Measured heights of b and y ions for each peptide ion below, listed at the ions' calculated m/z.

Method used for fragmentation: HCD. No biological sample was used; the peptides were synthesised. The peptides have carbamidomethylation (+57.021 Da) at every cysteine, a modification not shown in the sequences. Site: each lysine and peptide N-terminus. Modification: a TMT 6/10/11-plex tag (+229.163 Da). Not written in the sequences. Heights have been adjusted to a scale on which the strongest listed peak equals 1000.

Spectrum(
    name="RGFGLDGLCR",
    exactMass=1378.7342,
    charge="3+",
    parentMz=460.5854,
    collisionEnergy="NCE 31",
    peakList=[(175.119, 300, "y_1"), (193.639, 40, "b_1++"), (222.150, 20, "b_2++"), (253.131, 20, "y_4++"), (295.684, 10, "b_3++"), (310.645, 20, "y_5++"), (324.195, 70, "b_4++"), (335.150, 110, "y_2"), (380.737, 50, "b_5++"), (438.250, 1000, "b_6++"), (448.234, 50, "y_3"), (466.761, 300, "b_7++"), (505.255, 770, "y_4"), (523.303, 340, "b_8++"), (603.319, 110, "b_9++"), (620.282, 480, "y_5"), (647.383, 30, "b_4"), (733.366, 50, "y_6"), (760.467, 20, "b_5"), (790.388, 50, "y_7"), (875.494, 20, "b_6"), (932.515, 70, "b_7"), (937.456, 40, "y_8"), (994.477, 30, "y_9"), (1045.599, 30, "b_8")]
)

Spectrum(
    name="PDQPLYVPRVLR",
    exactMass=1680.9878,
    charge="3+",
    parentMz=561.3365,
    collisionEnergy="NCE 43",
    peakList=[(175.119, 460, "y_1"), (288.203, 40, "y_2"), (320.716, 80, "y_5++"), (387.271, 90, "y_3"), (442.250, 670, "b_2"), (451.782, 20, "y_7++"), (508.324, 20, "y_8++"), (556.851, 160, "y_9++"), (570.308, 1000, "b_3"), (620.880, 180, "y_10++"), (640.425, 120, "y_5"), (648.369, 60, "b_9++"), (667.361, 60, "b_4"), (678.393, 10, "y_11++"), (739.494, 40, "y_6"), (754.445, 40, "b_11++"), (780.445, 200, "b_5"), (902.557, 40, "y_7"), (943.509, 90, "b_6"), (1015.641, 30, "y_8"), (1042.577, 20, "b_7"), (1112.694, 70, "y_9")]
)

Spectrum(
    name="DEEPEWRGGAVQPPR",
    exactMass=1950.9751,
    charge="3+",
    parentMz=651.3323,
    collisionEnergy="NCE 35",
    peakList=[(175.119, 160, "y_1"), (272.172, 30, "y_2"), (345.197, 170, "b_1"), (369.224, 190, "y_3"), (469.270, 30, "y_9++"), (474.240, 180, "b_2"), (497.283, 60, "y_4"), (562.310, 1000, "y_10++"), (586.283, 80, "b_7++"), (596.352, 40, "y_5"), (603.282, 470, "b_3"), (643.304, 10, "b_9++"), (675.357, 490, "y_12++"), (678.823, 160, "b_10++"), (700.335, 50, "b_4"), (724.410, 50, "y_7"), (728.357, 180, "b_11++"), (739.879, 90, "y_13++"), (781.432, 300, "y_8"), (792.386, 260, "b_12++"), (804.400, 150, "y_14++"), (829.378, 350, "b_5"), (840.913, 10, "b_13++"), (889.439, 40, "b_14++"), (1015.457, 20, "b_6")]
)

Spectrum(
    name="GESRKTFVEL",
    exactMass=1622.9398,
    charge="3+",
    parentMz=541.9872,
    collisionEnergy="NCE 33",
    peakList=[(132.102, 139, "y_1"), (261.145, 56, "y_2"), (287.192, 28, "b_1"), (330.187, 56, "b_4++"), (360.213, 14, "y_3"), (416.234, 569, "b_2"), (503.266, 14, "b_3"), (508.816, 14, "b_5++"), (604.864, 1000, "y_8++"), (632.874, 42, "b_7++"), (669.385, 42, "y_9++"), (682.409, 56, "b_8++"), (746.930, 83, "b_9++")]
)

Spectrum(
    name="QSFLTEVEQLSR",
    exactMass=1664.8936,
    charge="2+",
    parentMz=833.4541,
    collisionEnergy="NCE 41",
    peakList=[(175.119, 930, "y_1"), (262.151, 250, "y_2"), (358.229, 990, "b_1"), (375.235, 150, "y_3"), (445.261, 720, "b_2"), (503.294, 730, "y_4"), (592.329, 850, "b_3"), (632.336, 190, "y_5"), (705.413, 710, "b_4"), (731.405, 490, "y_6"), (806.461, 480, "b_5"), (860.447, 190, "y_7"), (935.504, 1000, "b_6"), (961.495, 320, "y_8"), (1034.572, 290, "b_7"), (1074.579, 240, "y_9"), (1163.615, 290, "b_8"), (1221.647, 200, "y_10"), (1291.673, 130, "b_9"), (1308.679, 460, "y_11"), (1491.789, 160, "b_11")]
)